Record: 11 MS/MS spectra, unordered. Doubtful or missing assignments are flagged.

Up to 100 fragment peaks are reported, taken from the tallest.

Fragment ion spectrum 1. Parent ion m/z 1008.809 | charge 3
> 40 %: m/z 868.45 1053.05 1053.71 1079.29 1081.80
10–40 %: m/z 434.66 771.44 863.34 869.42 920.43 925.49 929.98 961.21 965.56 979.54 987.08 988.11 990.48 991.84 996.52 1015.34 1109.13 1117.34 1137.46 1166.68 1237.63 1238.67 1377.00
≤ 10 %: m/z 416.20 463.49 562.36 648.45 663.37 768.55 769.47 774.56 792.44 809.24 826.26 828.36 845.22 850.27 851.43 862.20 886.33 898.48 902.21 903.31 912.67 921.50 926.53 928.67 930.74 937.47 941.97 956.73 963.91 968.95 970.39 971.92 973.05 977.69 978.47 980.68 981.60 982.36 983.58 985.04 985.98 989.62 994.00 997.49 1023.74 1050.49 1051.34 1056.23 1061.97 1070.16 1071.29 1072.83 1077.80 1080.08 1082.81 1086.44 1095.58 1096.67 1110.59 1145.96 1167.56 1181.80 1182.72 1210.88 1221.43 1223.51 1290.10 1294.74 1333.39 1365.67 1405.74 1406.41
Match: (cam)-SQSSDTEQPSPTSGGGKVAAVQPPEEGPSR, 0.60
Labelled peaks:
416.20: y4
434.66: y8²⁺
562.36: b5
663.37: b6
771.44: y7
792.44: b7
851.43: y8-NH3
868.45: y8
869.42: y8 iso1
920.43: b8
921.50: b8 iso1
929.98: b19²⁺
961.21: y20²⁺
965.56: b20²⁺
978.47: y9-H2O
979.54: y9-NH3
980.68: y9-NH3 iso1
996.52: y9
997.49: y9 iso1
1015.34: b21²⁺
1053.05: y22²⁺
1070.16: b22-H2O²⁺
1079.29: b22²⁺
1086.44: b10-H2O
1095.58: y10
1096.67: y10 iso1
1117.34: y23²⁺
1166.68: y11
1167.56: y11 iso1
1181.80: y24²⁺
1237.63: y12
1238.67: y12 iso1
1333.39: y27²⁺
1377.00: y28²⁺

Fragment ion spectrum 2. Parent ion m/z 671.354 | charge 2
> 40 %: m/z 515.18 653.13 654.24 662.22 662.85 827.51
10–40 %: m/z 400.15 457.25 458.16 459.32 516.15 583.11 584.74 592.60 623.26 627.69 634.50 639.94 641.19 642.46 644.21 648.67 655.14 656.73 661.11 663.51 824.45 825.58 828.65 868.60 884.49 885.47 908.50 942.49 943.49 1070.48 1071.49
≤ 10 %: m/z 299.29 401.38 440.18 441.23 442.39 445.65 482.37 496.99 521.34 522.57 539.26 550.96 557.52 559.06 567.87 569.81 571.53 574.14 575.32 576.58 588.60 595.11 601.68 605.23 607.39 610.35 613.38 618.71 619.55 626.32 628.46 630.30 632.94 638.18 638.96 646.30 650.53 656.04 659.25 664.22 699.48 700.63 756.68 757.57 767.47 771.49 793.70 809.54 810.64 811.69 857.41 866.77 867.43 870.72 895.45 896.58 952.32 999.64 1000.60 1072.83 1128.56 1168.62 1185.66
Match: no reliable match

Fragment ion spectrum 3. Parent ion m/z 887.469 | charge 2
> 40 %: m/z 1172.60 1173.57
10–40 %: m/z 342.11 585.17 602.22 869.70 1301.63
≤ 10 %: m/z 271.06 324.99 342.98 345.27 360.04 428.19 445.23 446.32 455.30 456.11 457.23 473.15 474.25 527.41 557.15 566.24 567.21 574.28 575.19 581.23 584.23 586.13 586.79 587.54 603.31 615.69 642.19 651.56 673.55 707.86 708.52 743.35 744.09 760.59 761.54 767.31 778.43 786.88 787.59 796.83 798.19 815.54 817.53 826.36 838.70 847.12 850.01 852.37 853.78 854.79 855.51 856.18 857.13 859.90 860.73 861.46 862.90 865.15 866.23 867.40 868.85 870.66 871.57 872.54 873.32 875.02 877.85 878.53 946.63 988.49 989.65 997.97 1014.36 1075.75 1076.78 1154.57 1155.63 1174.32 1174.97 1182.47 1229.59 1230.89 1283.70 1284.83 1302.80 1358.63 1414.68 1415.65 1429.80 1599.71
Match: (cam)-SGSALEPSVESVKTGIR, 0.80
Labelled peaks:
342.11: b4-H2O
345.27: y3
360.04: b4
446.32: y4
456.11: b5-NH3
457.23: b5-NH3 iso1
473.15: b5
474.25: b5 iso1
584.23: b6-H2O
585.17: b6-NH3
586.13: b6-NH3 iso1
586.79: y11²⁺
602.22: b6
603.31: b6 iso1
707.86: y13²⁺
786.88: y15²⁺
815.54: y16²⁺
871.57: y8-H2O
878.53: precursor-H2O²⁺
988.49: y9
1154.57: y11-H2O
1172.60: y11
1173.57: y11 iso1
1283.70: y12-H2O
1284.83: y12-H2O iso1
1301.63: y12
1302.80: y12 iso1
1414.68: y13
1415.65: y13 iso1

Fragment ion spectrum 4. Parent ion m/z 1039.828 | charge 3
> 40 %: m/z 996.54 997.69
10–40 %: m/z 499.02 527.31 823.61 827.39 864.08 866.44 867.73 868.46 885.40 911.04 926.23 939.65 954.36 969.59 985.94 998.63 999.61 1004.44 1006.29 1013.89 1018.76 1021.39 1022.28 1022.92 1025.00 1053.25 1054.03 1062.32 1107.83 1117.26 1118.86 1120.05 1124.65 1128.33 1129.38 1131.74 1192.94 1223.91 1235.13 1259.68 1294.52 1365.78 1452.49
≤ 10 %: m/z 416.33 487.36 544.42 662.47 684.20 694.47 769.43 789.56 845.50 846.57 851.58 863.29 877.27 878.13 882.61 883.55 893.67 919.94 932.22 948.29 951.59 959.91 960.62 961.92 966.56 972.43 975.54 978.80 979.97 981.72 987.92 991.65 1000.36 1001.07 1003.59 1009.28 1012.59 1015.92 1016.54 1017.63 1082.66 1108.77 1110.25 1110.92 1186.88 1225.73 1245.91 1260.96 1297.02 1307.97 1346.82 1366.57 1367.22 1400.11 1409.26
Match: unassigned

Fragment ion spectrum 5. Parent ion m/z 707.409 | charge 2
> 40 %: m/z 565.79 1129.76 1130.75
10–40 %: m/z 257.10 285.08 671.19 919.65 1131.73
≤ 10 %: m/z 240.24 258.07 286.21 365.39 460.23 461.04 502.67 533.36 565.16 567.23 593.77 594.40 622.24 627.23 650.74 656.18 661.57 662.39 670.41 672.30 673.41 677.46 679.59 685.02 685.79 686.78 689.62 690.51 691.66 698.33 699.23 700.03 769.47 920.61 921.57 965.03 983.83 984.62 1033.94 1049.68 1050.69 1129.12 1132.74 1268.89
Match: unknown

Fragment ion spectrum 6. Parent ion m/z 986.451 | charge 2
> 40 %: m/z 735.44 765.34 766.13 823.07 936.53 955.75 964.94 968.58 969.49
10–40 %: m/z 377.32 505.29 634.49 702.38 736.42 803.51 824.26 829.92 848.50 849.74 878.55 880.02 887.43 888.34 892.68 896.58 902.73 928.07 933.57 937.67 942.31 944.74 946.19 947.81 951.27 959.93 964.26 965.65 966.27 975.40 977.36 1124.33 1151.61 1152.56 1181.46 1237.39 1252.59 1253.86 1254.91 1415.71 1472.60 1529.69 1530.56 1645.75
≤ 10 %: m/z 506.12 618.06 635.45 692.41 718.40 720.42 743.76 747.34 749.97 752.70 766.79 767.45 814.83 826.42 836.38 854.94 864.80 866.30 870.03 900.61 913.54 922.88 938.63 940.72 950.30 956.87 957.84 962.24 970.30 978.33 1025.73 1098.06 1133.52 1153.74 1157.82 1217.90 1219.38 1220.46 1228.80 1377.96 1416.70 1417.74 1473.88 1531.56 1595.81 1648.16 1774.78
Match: TPEDGGYTC(pam)EITEKTTR, 0.75
Labelled peaks:
377.32: y3
505.29: y4
506.12: y4 iso1
692.41: a7
718.40: y6-NH3
720.42: b7
735.44: y6
736.42: y6 iso1
765.34: y13²⁺
823.07: y14²⁺
848.50: y7
887.43: y15²⁺
1124.33: b10
1133.52: y9-H2O
1151.61: y9
1152.56: y9 iso1
1219.38: b11-H2O
1237.39: b11
1252.59: y10
1415.71: y11
1416.70: y11 iso1
1472.60: y12
1529.69: y13
1530.56: y13 iso1
1595.81: b14

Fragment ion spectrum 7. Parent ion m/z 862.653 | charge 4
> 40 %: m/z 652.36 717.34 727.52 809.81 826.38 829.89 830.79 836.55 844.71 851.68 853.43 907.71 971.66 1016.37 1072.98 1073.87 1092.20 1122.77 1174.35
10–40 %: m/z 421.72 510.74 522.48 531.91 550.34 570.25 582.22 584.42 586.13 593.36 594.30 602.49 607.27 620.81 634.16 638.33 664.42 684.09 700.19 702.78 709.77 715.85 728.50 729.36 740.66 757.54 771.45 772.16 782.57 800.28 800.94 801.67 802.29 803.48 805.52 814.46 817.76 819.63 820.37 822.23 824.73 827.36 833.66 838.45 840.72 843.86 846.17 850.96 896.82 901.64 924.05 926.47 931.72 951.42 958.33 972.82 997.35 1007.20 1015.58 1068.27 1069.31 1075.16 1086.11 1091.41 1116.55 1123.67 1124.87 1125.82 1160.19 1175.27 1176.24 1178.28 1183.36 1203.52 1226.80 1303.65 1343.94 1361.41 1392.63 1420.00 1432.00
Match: TGGSLRGNASSSQVDEGQM(ox)NRVVEEDPQQQAR via the M+1 peak, 0.85; or TGGSLRGNASSSQVDEGQM(ox)N(deam)RVVEEDPQQQAR, 0.05
Either deamidation, or the instrument picked a heavier isotope.
PTMs: oxidation on M19
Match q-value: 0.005
Organism: Mus musculus
Order not shown by the fragments: T1-A9, S10-Q13, Q18-N20, E25-D26, P27-R32
Labelled peaks for the leading candidate:
602.49: b13²⁺
717.34: b21³⁺
727.52: y6
728.50: y6 iso1
802.29: b17²⁺
814.46: b9
826.38: b24³⁺
907.71: b26³⁺
951.42: y16²⁺
971.66: y8
972.82: y8 iso1
997.35: b20²⁺
1015.58: y17²⁺
1072.98: y18²⁺
1075.16: b21²⁺
1122.77: y19²⁺
1174.35: b23²⁺
1203.52: b13

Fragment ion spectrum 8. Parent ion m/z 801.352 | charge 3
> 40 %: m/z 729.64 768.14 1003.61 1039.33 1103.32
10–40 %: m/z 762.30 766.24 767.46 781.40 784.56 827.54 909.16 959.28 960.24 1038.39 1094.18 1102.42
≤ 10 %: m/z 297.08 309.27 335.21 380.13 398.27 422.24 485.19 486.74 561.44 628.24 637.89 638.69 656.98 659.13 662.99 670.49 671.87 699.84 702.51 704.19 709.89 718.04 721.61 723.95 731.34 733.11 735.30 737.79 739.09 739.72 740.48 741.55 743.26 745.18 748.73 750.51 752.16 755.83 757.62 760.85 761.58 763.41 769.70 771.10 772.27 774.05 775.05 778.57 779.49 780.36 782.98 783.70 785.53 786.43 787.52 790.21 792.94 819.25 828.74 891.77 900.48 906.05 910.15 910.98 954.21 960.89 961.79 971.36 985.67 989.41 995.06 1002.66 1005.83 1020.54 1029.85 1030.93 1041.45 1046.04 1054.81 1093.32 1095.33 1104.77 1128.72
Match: TPQASTYSYETSDRC(pam)YTTEK, 0.65
Labelled peaks:
398.27: b4
768.14: y19³⁺
775.05: y12-H2O²⁺
783.70: y12²⁺
827.54: y13²⁺
909.16: y14²⁺
959.28: y15²⁺
1038.39: y17²⁺
1102.42: y18²⁺

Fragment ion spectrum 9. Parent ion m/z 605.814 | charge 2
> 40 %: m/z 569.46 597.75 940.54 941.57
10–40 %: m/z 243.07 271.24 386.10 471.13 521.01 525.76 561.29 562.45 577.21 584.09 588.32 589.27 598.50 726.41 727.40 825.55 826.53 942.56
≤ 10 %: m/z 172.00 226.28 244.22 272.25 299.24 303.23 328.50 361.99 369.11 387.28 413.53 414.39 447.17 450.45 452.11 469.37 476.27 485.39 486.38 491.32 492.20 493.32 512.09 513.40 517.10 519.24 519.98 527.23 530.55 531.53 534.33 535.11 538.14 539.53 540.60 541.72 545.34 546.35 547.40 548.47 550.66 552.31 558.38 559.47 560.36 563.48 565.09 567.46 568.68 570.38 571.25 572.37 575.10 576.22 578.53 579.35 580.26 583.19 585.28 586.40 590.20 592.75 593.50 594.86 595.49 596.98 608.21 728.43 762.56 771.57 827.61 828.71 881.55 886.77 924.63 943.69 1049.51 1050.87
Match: (cam)-NVDVEFFKR, 0.35
Labelled peaks:
243.07: a2
271.24: b2
303.23: y2
369.11: b3-NH3
386.10: b3
450.45: y3
471.13: y7²⁺
485.39: b4
597.75: precursor-NH3²⁺
726.41: y5
825.55: y6
940.54: y7

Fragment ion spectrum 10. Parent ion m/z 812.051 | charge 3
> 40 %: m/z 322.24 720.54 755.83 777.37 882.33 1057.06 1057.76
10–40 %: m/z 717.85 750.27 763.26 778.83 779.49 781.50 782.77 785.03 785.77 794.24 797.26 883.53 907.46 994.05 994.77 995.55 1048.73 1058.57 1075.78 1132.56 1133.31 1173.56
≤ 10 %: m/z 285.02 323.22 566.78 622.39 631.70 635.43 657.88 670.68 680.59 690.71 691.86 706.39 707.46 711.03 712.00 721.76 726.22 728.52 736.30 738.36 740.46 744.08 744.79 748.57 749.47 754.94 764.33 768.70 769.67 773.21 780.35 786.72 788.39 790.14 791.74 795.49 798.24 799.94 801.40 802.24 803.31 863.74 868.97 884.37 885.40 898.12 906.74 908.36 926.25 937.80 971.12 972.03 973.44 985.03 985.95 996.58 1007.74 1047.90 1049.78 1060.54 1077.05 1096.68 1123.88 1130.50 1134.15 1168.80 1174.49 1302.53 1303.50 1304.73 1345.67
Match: VANYC(pam)STHLLEHITTNEDFR, 0.90
PTMs: propionamide on C5
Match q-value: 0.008
Organism: Mus musculus
Order not shown by the fragments: V1-A2, C5-S6, T7-L9, T15-D18
Labelled peaks:
322.24: y2
720.54: b12²⁺
755.83: y18³⁺
777.37: b13²⁺
781.50: y6
863.74: y14²⁺
882.33: y7
883.53: y7 iso1
994.05: y16²⁺
1057.06: b18²⁺
1060.54: b9
1075.78: y17²⁺
1130.50: b19²⁺
1132.56: y9
1173.56: b10
1174.49: b10 iso1
1302.53: b11

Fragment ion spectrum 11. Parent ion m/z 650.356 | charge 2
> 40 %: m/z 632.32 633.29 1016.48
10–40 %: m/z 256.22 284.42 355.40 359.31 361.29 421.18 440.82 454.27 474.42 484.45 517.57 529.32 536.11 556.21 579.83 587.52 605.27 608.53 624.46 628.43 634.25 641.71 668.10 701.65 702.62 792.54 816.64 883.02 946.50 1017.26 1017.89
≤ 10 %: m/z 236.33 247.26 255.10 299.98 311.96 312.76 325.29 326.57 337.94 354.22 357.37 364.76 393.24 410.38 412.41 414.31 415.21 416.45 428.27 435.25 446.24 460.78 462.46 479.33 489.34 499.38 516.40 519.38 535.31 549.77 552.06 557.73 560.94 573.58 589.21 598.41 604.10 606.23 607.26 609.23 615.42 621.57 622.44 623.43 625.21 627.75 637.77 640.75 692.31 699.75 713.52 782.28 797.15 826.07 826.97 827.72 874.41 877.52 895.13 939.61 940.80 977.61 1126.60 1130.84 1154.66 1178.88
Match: (cam)-ILAEDNLLWR, 0.70
Labelled peaks:
284.42: b2
355.40: b3
361.29: y2
474.42: y3
484.45: b4
587.52: y4
641.71: precursor-H2O²⁺
701.65: y5
713.52: b6
816.64: y6
939.61: b8
940.80: b8 iso1
1016.48: y8

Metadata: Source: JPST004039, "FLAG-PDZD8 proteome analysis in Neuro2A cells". The biological material was derived from Mus musculus. Proteolysis was carried out with trypsin. The spectra were recorded on LTQ Orbitrap. MS2 resolution: low (0.5 m/z tolerance).